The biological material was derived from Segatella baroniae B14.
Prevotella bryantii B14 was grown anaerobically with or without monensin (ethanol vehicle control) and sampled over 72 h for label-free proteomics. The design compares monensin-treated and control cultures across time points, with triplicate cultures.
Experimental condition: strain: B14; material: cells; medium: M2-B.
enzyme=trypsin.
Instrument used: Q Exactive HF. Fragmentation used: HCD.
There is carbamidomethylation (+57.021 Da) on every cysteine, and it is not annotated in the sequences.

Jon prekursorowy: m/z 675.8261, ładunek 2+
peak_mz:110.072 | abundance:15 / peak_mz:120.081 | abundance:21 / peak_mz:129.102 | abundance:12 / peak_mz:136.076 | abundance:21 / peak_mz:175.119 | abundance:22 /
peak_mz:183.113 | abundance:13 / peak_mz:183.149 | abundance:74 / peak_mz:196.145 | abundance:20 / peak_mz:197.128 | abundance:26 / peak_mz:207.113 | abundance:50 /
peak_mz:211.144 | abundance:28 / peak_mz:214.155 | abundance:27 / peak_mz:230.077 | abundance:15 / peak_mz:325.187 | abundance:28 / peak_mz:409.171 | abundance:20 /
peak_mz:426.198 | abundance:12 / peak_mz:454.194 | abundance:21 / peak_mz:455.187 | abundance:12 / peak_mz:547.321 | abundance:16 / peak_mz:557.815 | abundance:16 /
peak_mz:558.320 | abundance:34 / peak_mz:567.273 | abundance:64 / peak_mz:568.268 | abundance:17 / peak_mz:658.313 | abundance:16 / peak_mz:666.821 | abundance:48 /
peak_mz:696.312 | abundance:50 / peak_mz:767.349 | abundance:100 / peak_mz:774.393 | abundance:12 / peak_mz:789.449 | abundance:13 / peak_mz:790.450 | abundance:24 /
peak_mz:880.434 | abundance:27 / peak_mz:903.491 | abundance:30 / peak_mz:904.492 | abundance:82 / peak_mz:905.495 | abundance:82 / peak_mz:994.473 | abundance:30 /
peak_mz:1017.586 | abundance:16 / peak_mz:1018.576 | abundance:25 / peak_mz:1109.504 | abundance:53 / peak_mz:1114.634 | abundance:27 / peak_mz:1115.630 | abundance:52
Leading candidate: QLDNLAEFMNR - 99%
Modifications: none
Monoisotopic mass: 1349.6398 Da
Error: -1.6 ppm
Bonds covered: 7 of 10
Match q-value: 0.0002
Measured neutral mass: 1349.638 Da
Residues whose order the peaks leave open: Q1-L2, F8-N10
Interpreted peaks: 120.081 [immonium F]; 175.119 [y1]; 214.155 [a2]; 454.194 [b4-NH3]; 567.273 [y4]; 666.821 [prec-H2O++]; 696.312 [y5]; 767.349 [y6]; 880.434 [y7]; 994.473 [y8]; 1109.504 [y9]